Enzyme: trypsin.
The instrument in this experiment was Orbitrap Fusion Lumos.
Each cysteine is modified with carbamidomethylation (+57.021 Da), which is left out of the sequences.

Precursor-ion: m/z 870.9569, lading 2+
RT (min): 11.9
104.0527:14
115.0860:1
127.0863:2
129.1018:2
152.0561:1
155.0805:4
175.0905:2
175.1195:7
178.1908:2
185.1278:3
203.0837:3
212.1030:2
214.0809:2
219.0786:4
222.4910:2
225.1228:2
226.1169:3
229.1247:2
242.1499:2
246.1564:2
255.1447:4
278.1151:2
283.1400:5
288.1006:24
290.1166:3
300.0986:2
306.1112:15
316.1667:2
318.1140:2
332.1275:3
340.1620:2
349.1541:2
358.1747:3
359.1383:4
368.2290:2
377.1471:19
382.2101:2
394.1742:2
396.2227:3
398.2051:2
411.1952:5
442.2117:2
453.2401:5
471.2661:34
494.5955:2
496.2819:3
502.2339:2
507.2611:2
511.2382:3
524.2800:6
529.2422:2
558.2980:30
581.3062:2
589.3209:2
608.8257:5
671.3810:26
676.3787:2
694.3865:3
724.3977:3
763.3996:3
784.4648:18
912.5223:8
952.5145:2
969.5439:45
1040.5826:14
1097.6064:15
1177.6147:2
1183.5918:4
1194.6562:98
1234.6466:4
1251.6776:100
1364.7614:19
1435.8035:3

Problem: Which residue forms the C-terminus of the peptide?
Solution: R, arginine.

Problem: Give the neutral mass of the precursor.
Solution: 1739.899 Da, from (m/z − 1.00728) × 2.

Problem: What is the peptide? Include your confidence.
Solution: SSMALGPGAGQLLSPGAAR (secure)

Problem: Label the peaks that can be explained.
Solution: immonium M 104.0527 | internal GP-CO 127.0863 | internal GP 155.0805 | internal MA-CO 175.0905 | y1 175.1195 | internal AL 185.1278 | internal MA 203.0837 | internal GPG 212.1030 | internal SM 219.0786 | internal PGA 226.1169 | internal QL 242.1499 | y2 246.1564 | a3 278.1151 | internal GPGA 283.1400 | b3-H2O 288.1006 | internal SMA 290.1166 | b3 306.1112 | internal MAL 316.1667 | a4 349.1541 | b4-H2O 359.1383 | b4 377.1471 | internal PGAGQ 411.1952 | y5 471.2661 | internal PGAGQL 524.2800 | b6-H2O 529.2422 | y6 558.2980 | y13-NH3²⁺ 589.3209 | y7 671.3810 | y8 784.4648 | y9 912.5223 | y10-NH3 952.5145 | y10 969.5439 | y11 1040.5826 | y12 1097.6064 | y13 1194.6562 | y14-NH3 1234.6466 | y14 1251.6776 | y15 1364.7614 | y16 1435.8035

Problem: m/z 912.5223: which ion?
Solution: mz=912.5223; ion=y9; description=the last 9 residues (QLLSPGAAR), charge 1+

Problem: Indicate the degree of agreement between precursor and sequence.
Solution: The calculated m/z equals 870.9567; accordingly, the error equals +0.2 ppm.